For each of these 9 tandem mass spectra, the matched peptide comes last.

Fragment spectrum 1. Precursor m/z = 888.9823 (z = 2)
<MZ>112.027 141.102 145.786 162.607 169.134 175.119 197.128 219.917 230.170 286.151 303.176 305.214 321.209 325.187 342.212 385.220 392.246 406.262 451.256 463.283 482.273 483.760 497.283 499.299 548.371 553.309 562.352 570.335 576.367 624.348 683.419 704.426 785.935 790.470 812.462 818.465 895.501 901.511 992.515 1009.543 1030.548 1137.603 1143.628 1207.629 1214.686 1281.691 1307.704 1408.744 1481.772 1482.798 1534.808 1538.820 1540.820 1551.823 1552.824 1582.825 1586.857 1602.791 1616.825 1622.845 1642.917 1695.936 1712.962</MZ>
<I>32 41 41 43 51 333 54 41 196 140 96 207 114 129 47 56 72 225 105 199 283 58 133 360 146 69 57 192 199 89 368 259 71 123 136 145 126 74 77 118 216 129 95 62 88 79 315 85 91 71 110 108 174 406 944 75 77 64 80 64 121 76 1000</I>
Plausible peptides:
#1 [+304.2071]-TGLQNM[+15.9949]ELAPVQR, probability 0.99
Assigned peaks:
y1 +R	175.119
y2 +Q	303.176
y4 +PV	499.299
y5 +A	570.335
y6 +L	683.419
y6^2+	342.212
y7 +E	812.462
b1 +[+304.2071]-T	406.262
b2 +G	463.283
b3 +L	576.367
b4 +Q	704.426
b5 +N	818.465
b8 +M[+15.9949]EL	1207.629
y2-NH3	286.151
y3-NH3	385.220
y4-NH3	482.273
y5-NH3	553.309
y8-CH4SO	895.501
y9-CH4SO	1009.543
y10-CH4SO	1137.603
y12-CH4SO	1307.704
b6-CH4SO	901.511
b7-CH4SO	1030.548
b8-CH4SO	1143.628
a3	548.371
a5	790.470
int(PVQ)	325.187
tag ion	305.214

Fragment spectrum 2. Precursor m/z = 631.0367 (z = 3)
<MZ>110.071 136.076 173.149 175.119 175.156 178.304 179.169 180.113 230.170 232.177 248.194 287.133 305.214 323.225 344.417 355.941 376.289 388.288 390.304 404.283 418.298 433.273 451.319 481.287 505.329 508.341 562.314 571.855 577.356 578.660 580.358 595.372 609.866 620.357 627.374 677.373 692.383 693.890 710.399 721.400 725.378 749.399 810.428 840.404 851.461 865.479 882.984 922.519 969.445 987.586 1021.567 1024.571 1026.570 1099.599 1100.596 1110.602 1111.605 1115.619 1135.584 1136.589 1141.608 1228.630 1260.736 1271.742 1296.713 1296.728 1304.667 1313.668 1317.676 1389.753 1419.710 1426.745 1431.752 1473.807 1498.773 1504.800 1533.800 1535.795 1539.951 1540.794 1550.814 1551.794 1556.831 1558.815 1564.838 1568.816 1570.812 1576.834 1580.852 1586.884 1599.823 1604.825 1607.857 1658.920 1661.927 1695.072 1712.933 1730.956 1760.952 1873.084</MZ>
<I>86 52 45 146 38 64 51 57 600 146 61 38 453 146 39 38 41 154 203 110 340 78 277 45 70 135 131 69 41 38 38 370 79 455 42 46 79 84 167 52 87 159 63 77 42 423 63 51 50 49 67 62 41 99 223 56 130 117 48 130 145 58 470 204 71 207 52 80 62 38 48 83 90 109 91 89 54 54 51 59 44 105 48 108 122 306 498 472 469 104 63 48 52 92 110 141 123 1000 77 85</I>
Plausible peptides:
#1 [+304.2071]-LSDEK[+304.2071]DSGK[+304.2071], probability 0.99
Assigned peaks:
y1 +K[+304.2071]	451.319
y2 +G	508.341
y3 +S	595.372
y4 +D	710.399
y5^2+ +K[+304.2071]	571.855
y6 +E	1271.742
y7^2+ +D	693.890
y8 +S	1473.807
b1 +[+304.2071]-L	418.298
b2 +S	505.329
b3 +D	620.357
b4 +E	749.399
b6 +K[+304.2071]D	1296.728
b7^2+ +S	692.383
y3-H2O	577.356
y6-H2O^2+	627.374
a1	390.304
a4	721.400
tag ion	305.214

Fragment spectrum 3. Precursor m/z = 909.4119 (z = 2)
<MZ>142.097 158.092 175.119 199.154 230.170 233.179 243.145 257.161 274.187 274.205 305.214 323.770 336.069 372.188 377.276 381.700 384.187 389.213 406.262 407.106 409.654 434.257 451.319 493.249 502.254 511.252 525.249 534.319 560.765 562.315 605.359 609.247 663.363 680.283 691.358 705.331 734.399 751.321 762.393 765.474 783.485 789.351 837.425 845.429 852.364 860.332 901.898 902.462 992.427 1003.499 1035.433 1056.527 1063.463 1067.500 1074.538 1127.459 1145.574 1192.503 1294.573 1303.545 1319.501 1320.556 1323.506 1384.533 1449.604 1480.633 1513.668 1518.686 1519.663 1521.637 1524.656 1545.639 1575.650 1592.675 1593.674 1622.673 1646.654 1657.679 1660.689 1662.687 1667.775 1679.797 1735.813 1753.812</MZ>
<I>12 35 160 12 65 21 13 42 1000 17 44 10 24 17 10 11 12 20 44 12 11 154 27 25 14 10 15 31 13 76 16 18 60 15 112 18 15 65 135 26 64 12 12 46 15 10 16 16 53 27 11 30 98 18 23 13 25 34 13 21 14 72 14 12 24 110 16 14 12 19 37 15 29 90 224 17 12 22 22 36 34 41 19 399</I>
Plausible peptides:
#1 [+304.2071]-EQEAM[+15.9949]GTAAC[+45.9877]ADVR, probability 0.90
Assigned peaks:
y1 +R	175.119
y2 +V	274.187
y3 +D	389.213
y5 +C[+45.9877]A	609.247
y6 +A	680.283
y7 +A	751.321
y8 +T	852.364
y11 +AM[+15.9949]G	1127.459
b1 +[+304.2071]-E	434.257
b2 +Q	562.315
b3 +E	691.358
b4 +A	762.393
b7 +M[+15.9949]GT	1067.500
y1-NH3	158.092
y2-NH3	257.161
y3-NH3	372.188
y10-CH4SO	992.427
y11-CH4SO	1063.463
y12-CH4SO	1192.503
y13-CH4SO	1320.556
b5-CH4SO	845.429
b7-CH4SO	1003.499
b8-CH4SO	1074.538
b9-CH4SO	1145.574
b10-CH4SO	1294.573
b12-CH4SO	1480.633
a1	406.262
a2	534.319
a3	663.363
a4	734.399
int(C[+45.9877]AD)	336.069
int(AC[+45.9877]AD)	407.106
tag ion	305.214

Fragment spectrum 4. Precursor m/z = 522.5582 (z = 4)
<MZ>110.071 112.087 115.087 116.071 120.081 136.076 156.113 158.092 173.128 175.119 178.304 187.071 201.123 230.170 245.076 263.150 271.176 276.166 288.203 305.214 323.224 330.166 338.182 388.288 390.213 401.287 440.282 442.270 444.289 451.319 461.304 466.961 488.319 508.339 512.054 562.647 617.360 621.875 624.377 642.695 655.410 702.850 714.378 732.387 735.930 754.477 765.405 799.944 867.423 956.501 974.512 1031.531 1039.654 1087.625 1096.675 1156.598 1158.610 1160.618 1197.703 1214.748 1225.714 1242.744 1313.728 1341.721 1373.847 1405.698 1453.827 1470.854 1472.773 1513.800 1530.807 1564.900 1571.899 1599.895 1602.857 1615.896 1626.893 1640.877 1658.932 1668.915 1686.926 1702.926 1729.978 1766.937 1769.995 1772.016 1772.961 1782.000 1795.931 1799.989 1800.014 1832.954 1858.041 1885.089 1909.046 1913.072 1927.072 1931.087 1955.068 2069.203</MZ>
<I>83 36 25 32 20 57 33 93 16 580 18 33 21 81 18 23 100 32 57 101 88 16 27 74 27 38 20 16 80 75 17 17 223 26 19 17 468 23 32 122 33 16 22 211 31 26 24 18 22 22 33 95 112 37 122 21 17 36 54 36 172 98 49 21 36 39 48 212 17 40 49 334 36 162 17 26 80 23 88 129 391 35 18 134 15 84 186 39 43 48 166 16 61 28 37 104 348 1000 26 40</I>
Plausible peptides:
#1 [+304.2071]-RYK[+304.2071]GELDESLLR, probability 0.99
Assigned peaks:
y1 +R	175.119
y2 +L	288.203
y3 +L	401.287
y4 +S	488.319
y5 +E	617.360
y6 +D	732.387
y8 +EL	974.512
y9 +G	1031.531
y11 +YK[+304.2071]	1626.893
b2 +[+304.2071]-RY	624.377
b5 +K[+304.2071]GE	1242.744
b5^2+	621.875
b7 +LD	1470.854
b7^2+	735.930
b8 +E	1599.895
b9 +S	1686.926
b10 +L	1800.014
y1-NH3	158.092
y2-NH3	271.176
y6-H2O	714.378
y8-H2O	956.501
b3-NH3	1039.654
b4-NH3	1096.675
b5-NH3	1225.714
b7-NH3	1453.827
b9-H2O	1668.915
b10-H2O	1782.000
a5	1214.748
a8	1571.899
a9	1658.932
a10	1772.016
int(SL-CO)	173.128
int(GE)	187.071
int(SL)	201.123
int(DE)	245.076
int(ESL)	330.166
R-NH3 immonium	112.087
Y immonium	136.076
tag ion	305.214

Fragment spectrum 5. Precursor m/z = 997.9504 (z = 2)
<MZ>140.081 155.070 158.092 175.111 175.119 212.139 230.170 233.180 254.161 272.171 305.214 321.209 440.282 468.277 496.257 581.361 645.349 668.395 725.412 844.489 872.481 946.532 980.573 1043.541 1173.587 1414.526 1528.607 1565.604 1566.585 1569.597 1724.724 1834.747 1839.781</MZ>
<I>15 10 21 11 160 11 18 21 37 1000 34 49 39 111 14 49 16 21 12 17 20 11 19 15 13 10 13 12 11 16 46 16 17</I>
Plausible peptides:
#1 [+304.2071]-YISGFGNEC[+45.9877]ASEDPR, probability 0.90
Assigned peaks:
y1 +R	175.119
y2 +P	272.171
y13	1414.526
b1 +[+304.2071]-Y	468.277
b2 +I	581.361
b3 +S	668.395
b4 +G	725.412
b5 +F	872.481
b7 +GN	1043.541
y1-NH3	158.092
y2-H2O	254.161
a1	440.282
a5	844.489
tag ion	305.214

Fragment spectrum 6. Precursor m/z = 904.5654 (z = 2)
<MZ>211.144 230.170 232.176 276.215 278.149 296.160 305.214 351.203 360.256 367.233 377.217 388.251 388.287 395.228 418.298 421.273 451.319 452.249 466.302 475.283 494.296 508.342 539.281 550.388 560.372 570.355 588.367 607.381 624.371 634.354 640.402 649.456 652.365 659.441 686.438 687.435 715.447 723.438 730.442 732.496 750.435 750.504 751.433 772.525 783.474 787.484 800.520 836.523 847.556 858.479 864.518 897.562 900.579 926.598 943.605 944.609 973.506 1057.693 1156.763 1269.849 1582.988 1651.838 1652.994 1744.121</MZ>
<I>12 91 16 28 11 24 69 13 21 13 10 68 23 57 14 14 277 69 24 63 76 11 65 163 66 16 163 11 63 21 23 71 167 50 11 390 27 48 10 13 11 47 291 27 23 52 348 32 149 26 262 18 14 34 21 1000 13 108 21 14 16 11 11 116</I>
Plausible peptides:
#1 [+304.2071]-M[+15.9949]SLVLPPTVVK[+304.2071], probability 0.99
Assigned peaks:
y1 +K[+304.2071]	451.319
y2 +V	550.388
y3 +V	649.456
y4 +T	750.504
y5 +P	847.556
y6 +P	944.609
y7 +L	1057.693
y8 +V	1156.763
y9 +L	1269.849
b1 +[+304.2071]-M[+15.9949]	452.249
b2 +S	539.281
b3 +L	652.365
b4 +V	751.433
b5 +L	864.518
y4-H2O	732.496
y6-H2O	926.598
b2-CH4SO	475.283
b3-CH4SO	588.367
b3-H2O	634.354
b4-CH4SO	687.435
b5-CH4SO	800.520
a3	624.371
a4	723.438
a5	836.523
int(LP)	211.144
int(PPT-H2O)	278.149
int(PPT)	296.160
int(PPTV)	395.228
int(PPTVV)	494.296
tag ion	305.214

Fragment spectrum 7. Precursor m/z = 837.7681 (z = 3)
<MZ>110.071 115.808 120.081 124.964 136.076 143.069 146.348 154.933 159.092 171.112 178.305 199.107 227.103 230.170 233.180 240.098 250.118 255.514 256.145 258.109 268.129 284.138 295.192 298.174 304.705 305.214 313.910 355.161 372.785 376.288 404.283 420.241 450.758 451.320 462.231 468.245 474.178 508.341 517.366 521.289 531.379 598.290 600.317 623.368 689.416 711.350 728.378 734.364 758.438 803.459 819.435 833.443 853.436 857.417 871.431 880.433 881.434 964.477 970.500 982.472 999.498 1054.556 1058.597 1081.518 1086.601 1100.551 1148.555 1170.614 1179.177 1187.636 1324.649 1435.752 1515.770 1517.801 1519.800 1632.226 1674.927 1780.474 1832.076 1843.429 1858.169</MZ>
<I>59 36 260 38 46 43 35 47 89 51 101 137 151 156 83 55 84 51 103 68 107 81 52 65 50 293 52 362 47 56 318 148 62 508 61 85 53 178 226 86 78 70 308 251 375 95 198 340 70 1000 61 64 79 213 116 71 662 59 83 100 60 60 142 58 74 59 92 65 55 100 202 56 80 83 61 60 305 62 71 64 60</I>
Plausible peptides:
#1 [+304.2071]-VIGDNPWTPEQLEQC[+45.9877]K[+304.2071], probability 0.90
Assigned peaks:
y1 +K[+304.2071]	451.320
y2 +C[+45.9877]	600.317
y3 +Q	728.378
y4 +E	857.417
y5 +L	970.500
y8 +PEQ	1324.649
b1 +[+304.2071]-V	404.283
b2 +I	517.366
b4 +GD	689.416
b5 +N	803.459
b8 +PWT	1187.636
y3-NH3	711.350
b8-NH3	1170.614
a1	376.288
int(PEQ)	355.161
int(PEQL)	468.245
W immonium	159.092
tag ion	305.214

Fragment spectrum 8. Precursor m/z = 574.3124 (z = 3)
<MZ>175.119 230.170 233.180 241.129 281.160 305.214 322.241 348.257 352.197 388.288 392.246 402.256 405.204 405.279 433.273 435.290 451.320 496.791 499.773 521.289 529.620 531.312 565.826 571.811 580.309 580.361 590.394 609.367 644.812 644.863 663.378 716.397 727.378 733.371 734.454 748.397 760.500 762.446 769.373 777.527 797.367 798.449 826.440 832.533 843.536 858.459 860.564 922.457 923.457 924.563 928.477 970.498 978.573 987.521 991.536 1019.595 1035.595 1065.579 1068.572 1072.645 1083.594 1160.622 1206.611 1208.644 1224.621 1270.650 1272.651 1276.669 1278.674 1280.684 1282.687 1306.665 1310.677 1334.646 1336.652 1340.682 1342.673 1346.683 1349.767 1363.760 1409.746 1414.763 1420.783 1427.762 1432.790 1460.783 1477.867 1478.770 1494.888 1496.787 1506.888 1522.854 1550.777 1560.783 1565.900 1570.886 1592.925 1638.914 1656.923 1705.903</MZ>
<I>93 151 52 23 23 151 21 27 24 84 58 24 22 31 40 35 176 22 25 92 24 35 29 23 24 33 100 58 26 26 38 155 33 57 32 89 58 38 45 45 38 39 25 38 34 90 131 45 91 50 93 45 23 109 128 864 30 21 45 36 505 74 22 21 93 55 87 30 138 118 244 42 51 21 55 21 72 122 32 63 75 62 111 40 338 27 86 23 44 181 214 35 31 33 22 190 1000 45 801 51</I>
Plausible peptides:
#1 [+304.2071]-SEM[+15.9949]EM[+15.9949]GLRK[+304.2071], probability 0.90
Assigned peaks:
y1 +K[+304.2071]	451.320
y4 +GLR	777.527
y5 +M[+15.9949]	924.563
b1 +[+304.2071]-S	392.246
b2 +E	521.289
b4 +M[+15.9949]E	797.367
y2-NH3	590.394
y4-NH3	760.500
y5-CH4SO	860.564
y6-H2O	1035.595
b4-CH4SO	733.371
b8-CH4SO	1206.611
a4	769.373
tag ion	305.214

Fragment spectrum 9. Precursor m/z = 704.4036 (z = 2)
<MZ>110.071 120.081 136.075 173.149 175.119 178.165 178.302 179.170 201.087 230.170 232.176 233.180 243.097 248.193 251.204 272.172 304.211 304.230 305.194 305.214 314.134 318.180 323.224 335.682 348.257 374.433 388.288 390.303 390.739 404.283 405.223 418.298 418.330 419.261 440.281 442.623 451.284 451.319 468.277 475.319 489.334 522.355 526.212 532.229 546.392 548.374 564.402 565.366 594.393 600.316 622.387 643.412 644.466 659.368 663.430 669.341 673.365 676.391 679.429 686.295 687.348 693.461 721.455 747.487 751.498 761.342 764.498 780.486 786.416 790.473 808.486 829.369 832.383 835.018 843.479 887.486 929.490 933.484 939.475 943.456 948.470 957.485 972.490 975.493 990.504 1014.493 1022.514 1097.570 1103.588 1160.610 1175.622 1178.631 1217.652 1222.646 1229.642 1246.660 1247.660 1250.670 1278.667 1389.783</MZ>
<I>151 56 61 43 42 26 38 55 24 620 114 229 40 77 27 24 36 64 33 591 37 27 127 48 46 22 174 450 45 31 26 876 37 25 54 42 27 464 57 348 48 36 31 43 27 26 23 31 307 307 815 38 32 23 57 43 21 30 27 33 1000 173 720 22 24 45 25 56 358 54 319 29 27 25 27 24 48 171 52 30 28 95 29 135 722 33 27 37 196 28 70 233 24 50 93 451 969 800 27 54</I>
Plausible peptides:
#1 [+304.2071]-LGFVSC[+45.9877]K[+304.2071], probability 0.90
Assigned peaks:
y1 +K[+304.2071]	451.319
y2 +C[+45.9877]	600.316
y3 +S	687.348
y4 +V	786.416
y5 +F	933.484
y6 +G	990.504
b1 +[+304.2071]-L	418.298
b2 +G	475.319
b3 +F	622.387
b4 +V	721.455
b5 +S	808.486
b6 +C[+45.9877]	957.485
y3-H2O	669.341
y6-H2O	972.490
b5-H2O	790.473
b6-H2O	939.475
a1	390.303
a3	594.393
a4	693.461
a6	929.490
F immonium	120.081
tag ion	305.214

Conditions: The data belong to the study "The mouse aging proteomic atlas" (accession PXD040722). Source organism: Mus musculus. Proteolysis was carried out with trypsin. The mass spectrometer was Orbitrap Fusion Lumos.